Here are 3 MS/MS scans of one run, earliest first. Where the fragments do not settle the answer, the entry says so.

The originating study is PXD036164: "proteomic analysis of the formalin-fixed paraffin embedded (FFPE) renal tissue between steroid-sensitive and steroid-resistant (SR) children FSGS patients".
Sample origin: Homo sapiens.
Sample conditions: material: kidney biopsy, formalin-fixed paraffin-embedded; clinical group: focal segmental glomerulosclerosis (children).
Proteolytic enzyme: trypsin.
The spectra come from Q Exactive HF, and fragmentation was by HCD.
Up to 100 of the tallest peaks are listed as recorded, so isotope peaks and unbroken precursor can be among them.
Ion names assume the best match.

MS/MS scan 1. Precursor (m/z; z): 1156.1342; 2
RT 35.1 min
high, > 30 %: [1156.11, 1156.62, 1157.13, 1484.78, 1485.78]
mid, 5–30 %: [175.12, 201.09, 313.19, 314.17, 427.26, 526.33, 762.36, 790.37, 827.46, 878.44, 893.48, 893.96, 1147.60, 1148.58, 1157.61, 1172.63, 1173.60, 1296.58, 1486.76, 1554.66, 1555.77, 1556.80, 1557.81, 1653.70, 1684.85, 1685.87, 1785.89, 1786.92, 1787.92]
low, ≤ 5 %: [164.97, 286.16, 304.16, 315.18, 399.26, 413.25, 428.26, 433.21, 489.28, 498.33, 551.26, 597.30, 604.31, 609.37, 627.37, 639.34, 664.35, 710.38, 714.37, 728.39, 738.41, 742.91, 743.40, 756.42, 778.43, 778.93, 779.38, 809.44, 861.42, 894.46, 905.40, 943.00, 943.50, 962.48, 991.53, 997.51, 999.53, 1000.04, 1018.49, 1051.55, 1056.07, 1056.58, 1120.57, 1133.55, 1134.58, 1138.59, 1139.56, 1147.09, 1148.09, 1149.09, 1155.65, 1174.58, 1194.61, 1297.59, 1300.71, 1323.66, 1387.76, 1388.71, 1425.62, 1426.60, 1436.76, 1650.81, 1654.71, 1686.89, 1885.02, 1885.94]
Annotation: y1 at 175.12, y2 at 304.16, y3 at 433.21, y6 at 762.36, y7 at 861.42, y8 at 962.48, y10 at 1172.63, y11 at 1300.71, y12 at 1387.76, y13 at 1484.78, y13(2+) at 742.91, y14(2+) at 778.43, y15 at 1684.85, y16(2+) at 893.48, y17 at 1885.02, y17(2+) at 943.00, y18(2+) at 999.53, y19(2+) at 1056.07, b2 at 201.09, b3 at 314.17, b4 at 427.26, b5 at 526.33, b6 at 627.37, b7 at 756.42, b8 at 827.46, b6-H2O at 609.37, b7-H2O at 738.41, b8-H2O at 809.44, a4 at 399.26, a5 at 498.33, int(PSK) at 313.19, b3 M+1 at 315.18, b4 M+1 at 428.26, y14(2+) M+1 at 778.93, y17(2+) M+1 at 943.50, y19(2+) M+1 at 1056.58, y13 M+1 at 1485.78
Hits:
- AELLVTEAPSKPITVTVEEQ[Deamidated]R (confident, 99%)
Error: +9.5 ppm
Bonds covered: 16 of 20
From protein: Basement membrane-specific heparan sulfate proteoglycan core protein (HSPG2, P98160)
Species: Homo sapiens
Order not shown by the fragments: A1-E2, P12-I13, T16-E18

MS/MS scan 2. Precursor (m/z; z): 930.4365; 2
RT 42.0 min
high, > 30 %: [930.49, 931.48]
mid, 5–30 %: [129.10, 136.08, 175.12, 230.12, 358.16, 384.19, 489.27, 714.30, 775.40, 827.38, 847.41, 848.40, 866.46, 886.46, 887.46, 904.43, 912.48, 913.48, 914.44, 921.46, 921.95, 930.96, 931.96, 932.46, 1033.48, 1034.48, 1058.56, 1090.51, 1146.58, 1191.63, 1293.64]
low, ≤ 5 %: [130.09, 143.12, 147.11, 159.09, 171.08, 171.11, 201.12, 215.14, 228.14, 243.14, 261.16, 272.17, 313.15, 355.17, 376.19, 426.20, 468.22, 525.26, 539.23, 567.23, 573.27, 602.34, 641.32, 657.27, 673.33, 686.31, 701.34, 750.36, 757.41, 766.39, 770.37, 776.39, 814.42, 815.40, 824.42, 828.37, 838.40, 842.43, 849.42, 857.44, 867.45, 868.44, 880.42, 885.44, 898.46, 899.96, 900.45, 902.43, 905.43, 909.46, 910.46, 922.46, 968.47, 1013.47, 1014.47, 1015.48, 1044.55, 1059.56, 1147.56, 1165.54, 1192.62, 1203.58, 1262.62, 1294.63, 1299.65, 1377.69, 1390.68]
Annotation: y1 at 175.12, y7 at 750.36, y8 at 847.41, y9 at 1033.48, y10 at 1146.58, y11 at 1293.64, b6 at 714.30, b7 at 827.38, b8 at 1013.47, b12(2+) at 686.31, y9-H2O at 1015.48, imm. W at 159.09, b8 M+1 at 1014.47, y9 M+1 at 1034.48
Hits:
- DEAGH[Carbamidomethyl]FLWPGFGENAR (tentative, 45%)
- DE[Carbamidomethyl]AGHFLWPGFGENAR (doubtful, 15%)
- D[Carbamidomethyl]EAGHFLWPGFGENAR (doubtful, 10%)
- another sequence or form (doubtful, 30%)
The doubt is over which residue is modified.

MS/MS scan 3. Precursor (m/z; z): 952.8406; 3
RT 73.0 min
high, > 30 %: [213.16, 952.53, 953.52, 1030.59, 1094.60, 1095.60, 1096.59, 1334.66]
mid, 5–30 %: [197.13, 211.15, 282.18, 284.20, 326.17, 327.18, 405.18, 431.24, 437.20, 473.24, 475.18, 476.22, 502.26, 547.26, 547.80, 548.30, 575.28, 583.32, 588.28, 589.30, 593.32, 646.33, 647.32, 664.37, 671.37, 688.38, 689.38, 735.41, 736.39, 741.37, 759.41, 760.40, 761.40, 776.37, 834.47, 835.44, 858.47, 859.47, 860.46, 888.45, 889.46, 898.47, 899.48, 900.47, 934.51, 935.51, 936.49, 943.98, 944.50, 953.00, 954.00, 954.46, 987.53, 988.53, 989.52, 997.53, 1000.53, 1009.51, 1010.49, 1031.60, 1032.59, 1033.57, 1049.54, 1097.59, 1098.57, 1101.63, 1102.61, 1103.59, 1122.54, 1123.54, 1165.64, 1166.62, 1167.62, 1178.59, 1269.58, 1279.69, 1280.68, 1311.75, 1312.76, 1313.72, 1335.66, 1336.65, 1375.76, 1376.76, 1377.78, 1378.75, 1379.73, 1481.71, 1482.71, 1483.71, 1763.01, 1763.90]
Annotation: y5 at 593.32, y6 at 664.37, y7 at 735.41, y8 at 898.47, y9 at 997.53, y10 at 1094.60, y10(2+) at 547.80, y11 at 1165.64, y11(2+) at 583.32, y13 at 1375.76, y17(2+) at 935.51, y19(2+) at 1049.54, b2 at 213.16, b3 at 284.20, b7 at 688.38, b8 at 759.41, b9 at 858.47, b10 at 987.53, b13 at 1334.66, b14 at 1481.71, y10-CH4SO at 1030.59, y11-CH4SO at 1101.63, int(PIA) at 282.18, int(VEP) at 326.17, int(ASM[Oxidation]V) at 405.18, int(PVYAAS) at 589.30, int(VEP) M+1 at 327.18, y10(2+) M+1 at 548.30, y8 M+1 at 899.48, b10 M+1 at 988.53, y10-CH4SO M+1 at 1031.60, y10-CH4SO M+2 at 1032.59, y10 M+1 at 1095.60, y10 M+2 at 1096.59, y10 M+3 at 1097.59, b13 M+1 at 1335.66, y13 M+1 at 1376.76, b14 M+1 at 1482.71, b14 M+2 at 1483.71
Hits:
- IVAFADAAVEPIDFPIAPVYAASM[Oxidation]VLK + a sodium ion in place of a proton (+21.982 Da) (site open) (fairly confident, 90%)
From protein: Acetyl-CoA acetyltransferase, mitochondrial (ACAT1, P24752)
Species: Homo sapiens